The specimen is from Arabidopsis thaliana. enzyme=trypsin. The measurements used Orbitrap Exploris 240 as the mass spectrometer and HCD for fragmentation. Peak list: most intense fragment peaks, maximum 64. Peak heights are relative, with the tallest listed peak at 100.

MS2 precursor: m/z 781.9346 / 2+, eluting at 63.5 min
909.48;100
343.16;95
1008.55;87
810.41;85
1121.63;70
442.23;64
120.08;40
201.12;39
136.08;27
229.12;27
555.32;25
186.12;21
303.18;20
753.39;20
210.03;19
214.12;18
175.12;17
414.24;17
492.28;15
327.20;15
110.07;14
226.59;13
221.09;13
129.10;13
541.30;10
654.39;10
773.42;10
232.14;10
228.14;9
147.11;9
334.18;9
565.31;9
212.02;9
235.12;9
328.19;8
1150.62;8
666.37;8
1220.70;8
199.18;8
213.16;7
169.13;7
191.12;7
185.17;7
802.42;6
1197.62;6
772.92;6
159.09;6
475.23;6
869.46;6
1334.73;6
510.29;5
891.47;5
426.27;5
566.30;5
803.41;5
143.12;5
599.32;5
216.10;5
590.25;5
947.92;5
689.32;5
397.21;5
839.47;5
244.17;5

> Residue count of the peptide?
Residue count: 15.

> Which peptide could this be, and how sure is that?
{"DINVLVVGSTGYIGR": "99%"}

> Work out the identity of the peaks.
  175.12 y1
  232.14 y2
  565.31 y5
  666.37 y6
  753.39 y7
  810.41 y8
  909.48 y9
  1008.55 y10
  1121.63 y11
  1220.70 y12
  229.12 b2
  343.16 b3
  442.23 b4
  555.32 b5
  654.39 b6
  891.47 y9-H2O
  201.12 a2
  414.24 a4
  772.92 precursor-H2O^2
  773.42 precursor-NH3^2
  185.17 int. VL-CO
  186.12 int. NV-CO
  213.16 int. VL
  214.12 int. NV
  221.09 int. GY
  228.14 int. IN
  327.20 int. INV
  334.18 int. GYI
  426.27 int. NVLV
  136.08 immonium Y

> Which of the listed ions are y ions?
y1, y2, y5, y6, y7, y8, y9, y10, y11 and y12.

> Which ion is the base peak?
It is y9 at m/z 909.48: the last 9 residues (VGSTGYIGR), charge 1+.

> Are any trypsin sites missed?
It has none.

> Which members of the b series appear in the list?
b2, b3, b4, b5 and b6.